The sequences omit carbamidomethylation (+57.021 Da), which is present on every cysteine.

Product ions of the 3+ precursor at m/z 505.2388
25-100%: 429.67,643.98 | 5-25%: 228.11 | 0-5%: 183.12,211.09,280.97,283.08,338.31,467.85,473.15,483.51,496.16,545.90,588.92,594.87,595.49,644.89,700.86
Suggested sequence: LNPVVKNES[Phospho]DYR - 0.98
Modified residues: phosphorylation on S9
Elemental formula: C62H101N18O24P
Mass error: -1.8 ppm
Share of listed intensity explained: 90%
Backbone bonds with an ion: 3 of 11
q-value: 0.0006
Organism: Mus musculus
Peak assignments: 211.09 -> b2-NH3 | 228.11 -> b2 | 338.31 -> y2 | 429.67 -> y10+++ | 496.16 -> y7++ | 588.92 -> b10++ | 594.87 -> y10-H3PO4++ | 643.98 -> y10++

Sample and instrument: The biological source of the sample is Mus musculus. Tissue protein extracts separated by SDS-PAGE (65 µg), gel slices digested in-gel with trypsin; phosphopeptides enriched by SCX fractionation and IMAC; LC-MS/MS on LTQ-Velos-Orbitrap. Digestion protease: trypsin. The fragmentation method was CID. The fragment scans are low resolution (about ±0.5 m/z).